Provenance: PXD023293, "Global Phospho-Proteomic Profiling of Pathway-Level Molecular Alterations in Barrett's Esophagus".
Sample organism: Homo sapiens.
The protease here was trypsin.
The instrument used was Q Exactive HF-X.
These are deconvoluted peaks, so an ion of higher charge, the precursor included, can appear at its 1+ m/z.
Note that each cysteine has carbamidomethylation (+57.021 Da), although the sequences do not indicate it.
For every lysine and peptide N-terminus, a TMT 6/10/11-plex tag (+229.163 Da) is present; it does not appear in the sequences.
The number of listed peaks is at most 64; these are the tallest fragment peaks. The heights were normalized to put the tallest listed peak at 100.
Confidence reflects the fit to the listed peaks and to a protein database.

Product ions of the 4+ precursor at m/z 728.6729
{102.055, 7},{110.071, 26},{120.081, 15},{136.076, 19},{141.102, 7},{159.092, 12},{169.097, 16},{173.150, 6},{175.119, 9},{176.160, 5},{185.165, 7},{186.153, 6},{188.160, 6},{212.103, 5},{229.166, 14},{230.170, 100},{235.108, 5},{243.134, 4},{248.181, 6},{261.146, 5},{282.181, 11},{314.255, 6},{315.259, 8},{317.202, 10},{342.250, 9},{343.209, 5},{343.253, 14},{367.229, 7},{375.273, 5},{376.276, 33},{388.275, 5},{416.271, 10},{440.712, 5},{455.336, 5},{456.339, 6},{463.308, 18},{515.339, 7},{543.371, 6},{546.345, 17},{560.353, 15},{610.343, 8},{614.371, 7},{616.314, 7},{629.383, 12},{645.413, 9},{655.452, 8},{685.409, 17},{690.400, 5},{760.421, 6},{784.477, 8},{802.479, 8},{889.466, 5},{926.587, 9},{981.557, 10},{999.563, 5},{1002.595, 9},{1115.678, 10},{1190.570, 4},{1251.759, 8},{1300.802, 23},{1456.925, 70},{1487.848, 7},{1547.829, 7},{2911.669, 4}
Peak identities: 102.055 = imm E, 120.081 = imm F, 159.092 = imm W, 230.170 = whole tag, 317.202 = b1, 376.276 = y1, 388.275 = a2, 416.271 = b2, 515.339 = b3, 629.383 = b4, 760.421 = b5, 889.466 = b6, 1190.570 = b8, 1251.759 = y6, 1547.829 = b9, 2911.669 = prec
Peptide: SVVNMEWDKIWAFNKK (prob. 99%)
Modified residues: only the fixed ones
Elemental formula: C125[13C]16H219N27[15N]4O32S
Calculated mass: 2910.6601 Da
Backbone bonds with an ion: 10 of 15
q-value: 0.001
Source protein: Bifunctional glutamate/proline--tRNA ligase (EPRS1, P07814)
Location: 483-498
Taxon: Homo sapiens